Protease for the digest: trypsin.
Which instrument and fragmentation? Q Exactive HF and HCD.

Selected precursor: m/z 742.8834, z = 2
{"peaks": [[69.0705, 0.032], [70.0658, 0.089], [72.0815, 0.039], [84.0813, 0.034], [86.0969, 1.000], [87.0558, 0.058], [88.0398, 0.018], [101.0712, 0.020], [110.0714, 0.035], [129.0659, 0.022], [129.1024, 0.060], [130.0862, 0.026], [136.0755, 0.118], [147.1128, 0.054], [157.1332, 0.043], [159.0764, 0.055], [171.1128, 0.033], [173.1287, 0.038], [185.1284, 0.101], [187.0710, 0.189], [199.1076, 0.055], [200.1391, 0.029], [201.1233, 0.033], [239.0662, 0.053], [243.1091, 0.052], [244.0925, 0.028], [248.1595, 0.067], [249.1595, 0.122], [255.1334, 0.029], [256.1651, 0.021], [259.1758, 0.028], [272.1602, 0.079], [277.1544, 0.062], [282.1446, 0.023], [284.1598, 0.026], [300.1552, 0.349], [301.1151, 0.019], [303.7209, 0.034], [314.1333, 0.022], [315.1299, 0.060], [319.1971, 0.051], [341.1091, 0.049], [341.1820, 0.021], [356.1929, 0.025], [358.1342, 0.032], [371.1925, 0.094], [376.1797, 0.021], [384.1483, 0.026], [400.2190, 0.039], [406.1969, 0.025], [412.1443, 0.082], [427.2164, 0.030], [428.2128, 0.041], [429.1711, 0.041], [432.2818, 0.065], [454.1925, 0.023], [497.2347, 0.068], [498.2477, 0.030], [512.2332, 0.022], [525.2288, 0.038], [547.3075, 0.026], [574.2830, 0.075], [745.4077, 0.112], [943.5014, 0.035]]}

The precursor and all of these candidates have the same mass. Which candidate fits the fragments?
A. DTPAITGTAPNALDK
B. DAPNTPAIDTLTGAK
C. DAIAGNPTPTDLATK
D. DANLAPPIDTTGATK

(C)
b and y ions matched: 3 for A, 2 for B, 11 for C and 5 for D.

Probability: 0.99
Annotated peaks:
- L/I immonium, 86.10
- b3, 300.16
- b2, 187.07
- y7, 745.41
- int(AI), 185.13
- b4, 371.19
- P immonium, 70.07
- a3, 272.16
- y2, 248.16
- y4, 432.28
- y1-H2O, 129.10
- N immonium, 87.06
- a2, 159.08
- int(PT), 199.11
- y1, 147.11
- int(AGN), 243.11
- y3, 319.20
- int(AI-CO), 157.13
- b5, 428.21
- a5, 400.22
- b6-NH3, 525.23
- y9, 943.50
- K-NH3 immonium, 84.08
- int(PT-CO), 171.11
- int(PTDL), 427.22
- y1-NH3, 130.09
- y5, 547.31
- int(IAGN), 356.19
- b3-H2O, 282.14
- int(AG), 129.07
- int(PTPTD), 512.23
- int(PTD), 314.13
- int(AIA), 256.17
- int(AG-CO), 101.07
- a1, 88.04